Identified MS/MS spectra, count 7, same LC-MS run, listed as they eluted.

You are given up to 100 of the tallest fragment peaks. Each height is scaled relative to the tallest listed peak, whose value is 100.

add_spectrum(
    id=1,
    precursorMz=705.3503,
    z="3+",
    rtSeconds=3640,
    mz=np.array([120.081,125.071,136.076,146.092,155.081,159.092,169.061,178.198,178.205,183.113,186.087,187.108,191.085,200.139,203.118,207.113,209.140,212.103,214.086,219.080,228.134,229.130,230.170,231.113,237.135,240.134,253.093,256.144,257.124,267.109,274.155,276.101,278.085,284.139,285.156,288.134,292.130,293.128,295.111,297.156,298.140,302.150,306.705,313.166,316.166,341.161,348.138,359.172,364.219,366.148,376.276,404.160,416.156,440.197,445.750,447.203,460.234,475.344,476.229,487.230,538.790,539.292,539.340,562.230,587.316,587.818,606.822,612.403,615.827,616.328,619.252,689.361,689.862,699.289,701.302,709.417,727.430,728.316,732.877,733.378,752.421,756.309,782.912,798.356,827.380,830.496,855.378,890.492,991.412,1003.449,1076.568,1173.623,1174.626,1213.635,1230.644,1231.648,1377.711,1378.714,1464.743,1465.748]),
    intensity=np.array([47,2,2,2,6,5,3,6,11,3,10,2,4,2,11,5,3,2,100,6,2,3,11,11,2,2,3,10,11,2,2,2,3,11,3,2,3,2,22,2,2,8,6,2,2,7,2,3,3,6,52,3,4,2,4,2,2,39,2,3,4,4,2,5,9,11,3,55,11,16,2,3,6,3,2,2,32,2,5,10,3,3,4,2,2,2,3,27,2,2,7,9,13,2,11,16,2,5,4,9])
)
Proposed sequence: FM(ox)AGQVSFGPWYDHVK(tmt)
Reliability: 99%
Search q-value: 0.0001
Order taken from the database: F1-M2, G4-V6
Annotation:
120.081: F immonium
136.076: Y immonium
155.081: int. GP
159.092: W immonium
186.087: int. GQ
187.108: int. VS
191.085: int. M(ox)A-28
200.139: int. QV-28
209.140: int. HV-28
219.080: int. M(ox)A
228.134: int. QV
230.170: whole tag
231.113: b2-64
237.135: int. HV
253.093: int. DH
256.144: int. PW-28
257.124: int. AGQ
276.101: int. M(ox)AG
284.139: int. PW
285.156: int. GQV
292.130: int. SFG
295.111: b2
302.150: b3-64
306.705: y3(2+)
341.161: int. GPW
348.138: b3-18
359.172: b4-64
364.219: y4(2+)
366.148: b3
376.276: y1
404.160: int. M(ox)AGQ
416.156: int. YDH
445.750: y5(2+)
447.203: int. PWY
475.344: y2
487.230: b5-64
538.790: y6(2+)
539.292: y6(2+) iso1
562.230: int. PWYD
587.316: y7(2+)
587.818: y7(2+) iso1
606.822: y8-18(2+)
612.403: y3
615.827: y8(2+)
616.328: y8(2+) iso1
689.361: y9(2+)
699.289: int. PWYDH
709.417: y4-18
727.430: y4
732.877: y10(2+)
798.356: int. PWYDHV
890.492: y5
1076.568: y6
1173.623: y7
1174.626: y7 iso1
1230.644: y8
1231.648: y8 iso1
1377.711: y9
1464.743: y10

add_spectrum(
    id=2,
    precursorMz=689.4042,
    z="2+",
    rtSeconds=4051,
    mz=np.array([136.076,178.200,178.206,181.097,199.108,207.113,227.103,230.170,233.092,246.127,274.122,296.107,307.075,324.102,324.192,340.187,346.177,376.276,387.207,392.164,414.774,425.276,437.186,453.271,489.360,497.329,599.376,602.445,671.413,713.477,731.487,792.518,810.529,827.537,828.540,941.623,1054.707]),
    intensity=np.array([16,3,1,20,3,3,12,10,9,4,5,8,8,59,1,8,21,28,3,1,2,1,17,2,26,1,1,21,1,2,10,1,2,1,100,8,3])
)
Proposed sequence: YC(cam)LLPEILK(tmt)
Reliability: 99%
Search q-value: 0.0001
Order taken from the database: Y1-C2
Annotation:
136.076: Y immonium
199.108: int. PE-28
227.103: int. PE
230.170: whole tag
246.127: int. C(cam)L-28
274.122: int. C(cam)L
296.107: a2
324.102: b2
340.187: int. LPE
376.276: y1
387.207: int. C(cam)LL
414.774: y5(2+)
437.186: b3
453.271: int. LLPE
489.360: y2
602.445: y3
713.477: y4-18
731.487: y4
810.529: y5-18
828.540: y5
941.623: y6
1054.707: y7

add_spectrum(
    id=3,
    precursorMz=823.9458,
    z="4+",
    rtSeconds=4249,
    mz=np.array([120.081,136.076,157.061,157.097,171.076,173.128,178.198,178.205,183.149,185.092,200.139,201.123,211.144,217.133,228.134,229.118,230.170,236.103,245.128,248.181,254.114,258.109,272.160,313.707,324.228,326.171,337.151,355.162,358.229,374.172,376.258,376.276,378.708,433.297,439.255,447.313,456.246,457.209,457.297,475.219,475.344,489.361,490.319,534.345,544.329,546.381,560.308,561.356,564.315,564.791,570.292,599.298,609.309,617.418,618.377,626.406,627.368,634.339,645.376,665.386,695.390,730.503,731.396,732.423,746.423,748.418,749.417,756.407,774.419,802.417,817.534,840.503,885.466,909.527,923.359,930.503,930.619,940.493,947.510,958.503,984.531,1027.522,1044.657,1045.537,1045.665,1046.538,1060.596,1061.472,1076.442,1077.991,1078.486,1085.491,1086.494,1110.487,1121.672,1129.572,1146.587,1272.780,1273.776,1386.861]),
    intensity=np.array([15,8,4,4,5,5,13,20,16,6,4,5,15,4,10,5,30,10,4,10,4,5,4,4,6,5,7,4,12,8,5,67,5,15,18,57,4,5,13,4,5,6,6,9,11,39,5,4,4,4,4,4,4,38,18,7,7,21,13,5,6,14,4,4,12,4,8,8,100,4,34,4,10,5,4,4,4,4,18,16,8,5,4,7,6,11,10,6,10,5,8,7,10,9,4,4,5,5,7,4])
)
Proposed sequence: (tmt)-QVSTEPSSTSSSSSDPILDLNISLAVAK(tmt) isolated at M+1
Reliability: 99%
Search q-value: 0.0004
Order taken from the database: P6-S7, S10-L18, D19-L20
Annotation:
157.097: int. PS-28
173.128: int. IS-28
183.149: int. PI-28
185.092: int. PS
200.139: int. LN-28
201.123: int. IS
211.144: int. PI
228.134: int. LN
229.118: int. LD
230.170: whole tag
272.160: int. SLA
324.228: int. PIL
326.171: int. DPI
358.229: b1
376.276: y1
439.255: int. DPIL
447.313: y2
456.246: int. LDLN
457.297: b2
544.329: b3
546.381: y3
617.418: y4
627.368: b4-18
645.376: b4
730.503: y5
746.423: a5
756.407: b5-18
774.419: b5
817.534: y6
930.503: a7
930.619: y7
940.493: b7-18
958.503: b7
1027.522: b8-18
1044.657: y8
1045.537: b8
1045.665: y8 iso1
1046.538: b8 iso1
1146.587: b9
1272.780: y10
1273.776: y10 iso1

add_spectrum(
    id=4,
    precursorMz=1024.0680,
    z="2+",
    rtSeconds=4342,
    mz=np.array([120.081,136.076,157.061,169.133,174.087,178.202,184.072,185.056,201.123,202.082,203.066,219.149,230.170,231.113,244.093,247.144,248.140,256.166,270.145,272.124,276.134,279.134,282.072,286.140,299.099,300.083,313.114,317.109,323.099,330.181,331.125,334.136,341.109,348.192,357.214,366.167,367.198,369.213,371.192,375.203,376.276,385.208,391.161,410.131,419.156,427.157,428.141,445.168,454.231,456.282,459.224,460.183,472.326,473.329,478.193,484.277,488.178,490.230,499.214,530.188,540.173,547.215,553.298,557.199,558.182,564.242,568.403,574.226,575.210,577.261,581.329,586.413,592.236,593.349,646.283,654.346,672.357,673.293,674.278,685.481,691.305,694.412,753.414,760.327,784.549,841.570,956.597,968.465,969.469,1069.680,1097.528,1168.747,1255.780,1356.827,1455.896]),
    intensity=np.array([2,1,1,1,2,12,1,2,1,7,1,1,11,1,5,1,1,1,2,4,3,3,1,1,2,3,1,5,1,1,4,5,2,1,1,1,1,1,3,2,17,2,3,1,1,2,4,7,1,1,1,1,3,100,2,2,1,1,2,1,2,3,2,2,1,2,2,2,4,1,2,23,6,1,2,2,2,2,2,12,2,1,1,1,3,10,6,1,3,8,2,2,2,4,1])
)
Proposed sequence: NSDQFVTSVLDGVVLPK(tmt)
Reliability: 99%
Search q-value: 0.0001
Order taken from the database: N1-S2
Annotation:
120.081: F immonium
174.087: a2
184.072: b2-18
185.056: b2-17
201.123: int. VT
202.082: b2
203.066: int. SD
219.149: int. FV-28
230.170: whole tag
244.093: int. DQ
247.144: int. FV
248.140: int. QF-28
256.166: int. GVV
272.124: int. DGV
276.134: int. QF
286.140: int. LDG
299.099: b3-18
300.083: b3-17
313.114: int. SDQ-18
317.109: b3
330.181: int. FVT-18
331.125: int. SDQ
348.192: int. FVT
371.192: int. DGVV
375.203: int. QFV
376.276: y1
385.208: int. VLDG
391.161: int. DQF
427.157: b4-18
428.141: b4-17
445.168: b4
473.329: y2
478.193: int. SDQF
490.230: int. DQFV
564.242: a5
568.403: y3-18
574.226: b5-18
575.210: b5-17
586.413: y3
592.236: b5
673.293: b6-18
674.278: b6-17
685.481: y4
691.305: b6
784.549: y5
841.570: y6
956.597: y7
1069.680: y8
1168.747: y9
1255.780: y10
1356.827: y11
1455.896: y12

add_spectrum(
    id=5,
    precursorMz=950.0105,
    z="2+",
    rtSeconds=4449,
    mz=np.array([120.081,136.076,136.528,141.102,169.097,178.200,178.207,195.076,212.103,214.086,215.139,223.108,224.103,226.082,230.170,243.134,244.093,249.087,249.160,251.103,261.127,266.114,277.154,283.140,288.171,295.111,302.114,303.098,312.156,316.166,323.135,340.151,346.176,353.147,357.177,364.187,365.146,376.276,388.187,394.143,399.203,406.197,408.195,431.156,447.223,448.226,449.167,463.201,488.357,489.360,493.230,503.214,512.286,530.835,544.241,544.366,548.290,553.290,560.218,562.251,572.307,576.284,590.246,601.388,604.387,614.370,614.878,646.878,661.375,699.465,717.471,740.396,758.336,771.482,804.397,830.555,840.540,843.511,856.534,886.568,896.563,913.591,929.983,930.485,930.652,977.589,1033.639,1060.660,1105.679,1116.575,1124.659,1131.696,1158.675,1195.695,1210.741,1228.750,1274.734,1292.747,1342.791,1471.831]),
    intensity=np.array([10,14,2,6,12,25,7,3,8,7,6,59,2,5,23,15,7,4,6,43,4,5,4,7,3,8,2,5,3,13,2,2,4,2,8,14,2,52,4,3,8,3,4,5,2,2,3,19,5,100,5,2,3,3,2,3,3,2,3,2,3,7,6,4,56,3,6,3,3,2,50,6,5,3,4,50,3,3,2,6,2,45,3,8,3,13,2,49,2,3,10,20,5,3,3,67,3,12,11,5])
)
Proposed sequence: SYLENPAFM(ox)LLDLK(tmt)
Reliability: 99%
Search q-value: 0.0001
Order taken from the database: S1-Y2
Annotation:
120.081: F immonium
136.076: Y immonium
141.102: int. PA-28
169.097: int. PA
212.103: int. NP
215.139: int. LE-28
223.108: a2
226.082: int. EN-18
230.170: whole tag
243.134: int. LE
244.093: int. EN
249.160: int. YL-28
251.103: b2
261.127: int. M(ox)L
277.154: int. YL
283.140: int. NPA
295.111: int. FM(ox)
316.166: int. PAF
346.176: b3-18
357.177: int. LEN
364.187: b3
376.276: y1
388.187: int. YLE-18
406.197: int. YLE
408.195: int. FM(ox)L
463.201: int. PAFM(ox)
489.360: y2
493.230: b4
576.284: int. PAFM(ox)L
590.246: b5-17
604.387: y3
614.878: y9-64(2+)
646.878: y9(2+)
699.465: y4-18
717.471: y4
758.336: b7-17
830.555: y5
913.591: y6-64
977.589: y6
1060.660: y7-64
1124.659: y7
1131.696: y8-64
1195.695: y8
1228.750: y9-64
1274.734: y9-18
1292.747: y9
1342.791: y10-64
1471.831: y11-64

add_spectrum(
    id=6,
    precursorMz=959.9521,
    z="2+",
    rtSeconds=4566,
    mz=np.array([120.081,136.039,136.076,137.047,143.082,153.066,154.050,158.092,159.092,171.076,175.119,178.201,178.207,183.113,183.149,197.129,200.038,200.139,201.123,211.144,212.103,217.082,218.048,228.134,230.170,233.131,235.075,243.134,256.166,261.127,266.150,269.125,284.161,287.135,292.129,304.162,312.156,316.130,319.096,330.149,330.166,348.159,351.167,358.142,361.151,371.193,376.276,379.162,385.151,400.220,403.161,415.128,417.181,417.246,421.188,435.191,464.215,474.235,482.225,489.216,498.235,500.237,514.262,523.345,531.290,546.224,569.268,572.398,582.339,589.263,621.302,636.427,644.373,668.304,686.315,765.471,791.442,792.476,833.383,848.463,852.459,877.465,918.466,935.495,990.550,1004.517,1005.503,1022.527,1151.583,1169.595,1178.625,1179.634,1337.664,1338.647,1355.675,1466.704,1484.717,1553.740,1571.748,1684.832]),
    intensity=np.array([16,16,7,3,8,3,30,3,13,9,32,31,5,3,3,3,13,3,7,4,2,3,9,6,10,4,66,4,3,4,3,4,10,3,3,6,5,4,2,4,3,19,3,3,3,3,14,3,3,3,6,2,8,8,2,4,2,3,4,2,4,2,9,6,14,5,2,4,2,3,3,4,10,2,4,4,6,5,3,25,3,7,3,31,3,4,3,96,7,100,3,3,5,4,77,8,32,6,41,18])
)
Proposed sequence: SM(ox)LSEWFSSGFLNLER
Reliability: 99%
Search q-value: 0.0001
Order taken from the database: S1-M2
Annotation:
120.081: F immonium
158.092: y1-17
159.092: W immonium
171.076: b2-64
175.119: y1
183.113: int. LS-18
200.139: int. LN-28
201.123: int. LS
217.082: int. SE
228.134: int. LN
233.131: int. M(ox)L-28
235.075: b2
243.134: int. LE
261.127: int. M(ox)L
284.161: b3-64
287.135: y2-17
292.129: int. SGF
304.162: y2
312.156: int. LSE-18
316.130: int. EW
330.149: b3-18
330.166: int. LSE
348.159: b3
371.193: b4-64
379.162: int. FSSG
385.151: int. SEW-18
400.220: y3-17
403.161: int. SEW
417.181: b4-18
417.246: y3
421.188: int. WFS
435.191: b4
500.237: b5-64
514.262: y4-17
531.290: y4
546.224: b5-18
644.373: y5
686.315: b6-64
791.442: y6
833.383: b7-64
848.463: y7
918.466: y8-17
935.495: y8
1004.517: y9-18
1005.503: y9-17
1022.527: y9
1151.583: y10-18
1169.595: y10
1337.664: y11-18
1338.647: y11-17
1355.675: y11
1466.704: y12-18
1484.717: y12
1553.740: y13-18
1571.748: y13
1684.832: y14

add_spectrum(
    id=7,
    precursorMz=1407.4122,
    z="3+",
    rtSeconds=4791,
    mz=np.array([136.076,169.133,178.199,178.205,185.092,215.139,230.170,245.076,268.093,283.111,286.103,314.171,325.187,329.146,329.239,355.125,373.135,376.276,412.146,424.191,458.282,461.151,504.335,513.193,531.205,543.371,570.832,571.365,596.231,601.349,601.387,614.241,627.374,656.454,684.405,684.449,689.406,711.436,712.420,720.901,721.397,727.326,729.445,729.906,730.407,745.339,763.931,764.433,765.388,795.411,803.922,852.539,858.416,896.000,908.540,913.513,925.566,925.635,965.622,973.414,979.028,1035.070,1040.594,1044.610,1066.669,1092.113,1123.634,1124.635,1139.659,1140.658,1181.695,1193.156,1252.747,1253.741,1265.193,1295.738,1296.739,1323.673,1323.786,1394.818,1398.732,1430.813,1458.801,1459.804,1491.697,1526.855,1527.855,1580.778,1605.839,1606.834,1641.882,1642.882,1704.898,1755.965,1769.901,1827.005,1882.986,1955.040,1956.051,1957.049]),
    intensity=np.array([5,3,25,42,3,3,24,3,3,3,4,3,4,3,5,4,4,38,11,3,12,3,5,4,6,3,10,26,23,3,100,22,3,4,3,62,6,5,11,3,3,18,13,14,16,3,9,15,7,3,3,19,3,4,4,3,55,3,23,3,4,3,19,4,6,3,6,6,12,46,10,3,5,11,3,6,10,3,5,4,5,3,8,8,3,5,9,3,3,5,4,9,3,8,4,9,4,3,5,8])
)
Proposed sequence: (tmt)-VELLPALTDNYM(ox)YLIIDEDTQEAAIVDPVQPQK(tmt) isolated at M+1
Reliability: 98%
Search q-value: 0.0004
Order taken from the database: P5-A6, Y13-E22, P28-V29
Annotation:
136.076: Y immonium
215.139: int. LT
230.170: whole tag
245.076: int. DE
325.187: int. PVQ
329.146: int. QEA
329.239: b1
376.276: y1
424.191: int. M(ox)YL
458.282: b2
461.151: int. DEDT
504.335: y2
543.371: a3
571.365: b3
601.387: y3
656.454: a4
684.449: b4
689.406: y11-17(2+)
711.436: y4-18
712.420: y4-17
729.445: y4
852.539: b6
908.540: y6-17
925.566: y6
965.622: b7
1040.594: y7
1066.669: b8
1139.659: y8
1140.658: y8 iso1
1181.695: b9
1252.747: y9
1253.741: y9 iso1
1295.738: b10
1296.739: b10 iso1
1323.786: y10
1394.818: y11
1430.813: a11
1458.801: b11
1459.804: b11 iso1
1605.839: b12
1606.834: b12 iso1
1704.898: b13-64

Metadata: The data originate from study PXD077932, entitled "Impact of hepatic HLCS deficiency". Sample source (organism): Mus musculus. Enzyme: trypsin. The measurements used Orbitrap Fusion Lumos as the mass spectrometer and HCD for fragmentation.